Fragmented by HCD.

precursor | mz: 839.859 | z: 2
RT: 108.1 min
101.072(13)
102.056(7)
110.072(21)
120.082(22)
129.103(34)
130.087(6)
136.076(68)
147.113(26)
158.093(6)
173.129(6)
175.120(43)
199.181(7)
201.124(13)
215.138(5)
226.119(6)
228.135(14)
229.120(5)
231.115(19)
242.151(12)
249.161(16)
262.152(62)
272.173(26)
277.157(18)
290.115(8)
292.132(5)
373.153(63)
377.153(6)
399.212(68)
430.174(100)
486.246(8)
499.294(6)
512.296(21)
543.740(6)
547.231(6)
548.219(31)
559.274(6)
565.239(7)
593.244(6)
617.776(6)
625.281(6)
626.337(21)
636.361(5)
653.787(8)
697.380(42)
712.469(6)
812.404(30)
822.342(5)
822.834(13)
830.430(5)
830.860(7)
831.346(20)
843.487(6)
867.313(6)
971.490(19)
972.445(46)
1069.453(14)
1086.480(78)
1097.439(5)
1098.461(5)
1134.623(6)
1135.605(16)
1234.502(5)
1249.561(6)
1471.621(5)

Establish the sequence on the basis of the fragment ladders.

Precursor (2+) at m/z 839.859: neutral mass 1677.703 Da.

y ions in order from the C-terminus, measured from water plus a proton (19.018):
y1 175.120: +156.102 = R
y2 262.152: +87.032 = S
y3 399.212: +137.060 = H
y4 512.296: +113.084 = L/I
y5 626.337: +114.041 = N
y6 697.380: +71.043 = A
y7 812.404: +115.024 = D
y8 972.445: +160.041 = C(+57.02)
y9 1086.480: +114.035 = N
MH+ minus the last y ion: 592.23 = a gap, left open

With a proton (1.007) as the starting point, the b ladder from the N-terminus reads:
b? 373.153: +372.146 = possibly W + W
b? 430.174: +57.021 = G
b? 593.244: +163.070 = Y
b? 867.313: +274.069 = a gap, perhaps C(+57.02) + N

These steps get as far as (372.146 Da)GYNC(+57.02)DANLHSR, leaving the gaps open. Any L could be I.

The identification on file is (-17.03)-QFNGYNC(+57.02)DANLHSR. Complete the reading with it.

372.146: (-17.03)-QFN, 372.143 by calculation
The whole peptide comes to 1677.695 Da, against 1677.703 measured.

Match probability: 0.99
Peak identities: 101.072 imm(Q); 110.072 imm(H); 120.082 imm(F); 136.076 imm(Y); 158.093 y1-NH3; 175.120 y1; 228.135 int(NL); 231.115 a2; 262.152 y2; 373.153 b3; 399.212 y3; 430.174 b4; 512.296 y4; 543.740 y9^2; 565.239 a5; 593.244 b5; 625.281 y10^2; 626.337 y5; 653.787 y11^2; 697.380 y6; 812.404 y7; 830.860 precursor-H2O^2; 831.346 precursor-NH3^2; 867.313 b7; 972.445 y8; 1069.453 y9-NH3; 1086.480 y9